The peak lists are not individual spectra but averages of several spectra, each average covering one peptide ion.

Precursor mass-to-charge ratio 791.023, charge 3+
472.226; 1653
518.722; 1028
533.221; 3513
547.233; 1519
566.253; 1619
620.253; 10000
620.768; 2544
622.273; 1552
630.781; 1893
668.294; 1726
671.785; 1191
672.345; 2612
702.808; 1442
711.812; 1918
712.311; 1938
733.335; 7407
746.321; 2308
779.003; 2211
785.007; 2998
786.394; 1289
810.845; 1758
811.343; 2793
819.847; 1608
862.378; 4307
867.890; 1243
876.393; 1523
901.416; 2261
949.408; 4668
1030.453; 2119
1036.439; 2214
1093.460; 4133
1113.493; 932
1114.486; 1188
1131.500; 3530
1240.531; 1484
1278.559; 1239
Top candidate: KDIDSINDETFGSSELSNEDR
Reliability: 0.99
PTMs: none; Calculated mass: 2370.0459 Da
Peaks accounted for:
533.221 y4
620.253 y5
733.335 y6
862.378 y7
949.408 y8
1036.439 y9
518.722 y9++
1093.460 y10
547.233 y10++
1240.531 y11
620.768 y11++
672.345 b6
786.394 b7
901.416 b8
1030.453 b9
1131.500 b10
566.253 b10++
1278.559 b11
668.294 b12++
711.812 b13++
819.847 b15++
876.393 b16++
1113.493 b10-H2O
630.781 b11-H2O++
702.808 b13-H2O++
746.321 b14-H2O++
810.845 b15-H2O++
785.007 precursor-H2O+++
712.311 b13++ M+1
811.343 b15-H2O++ M+1
1114.486 b10-H2O M+1

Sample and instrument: Derived from Zea mays. Fragmentation by CID.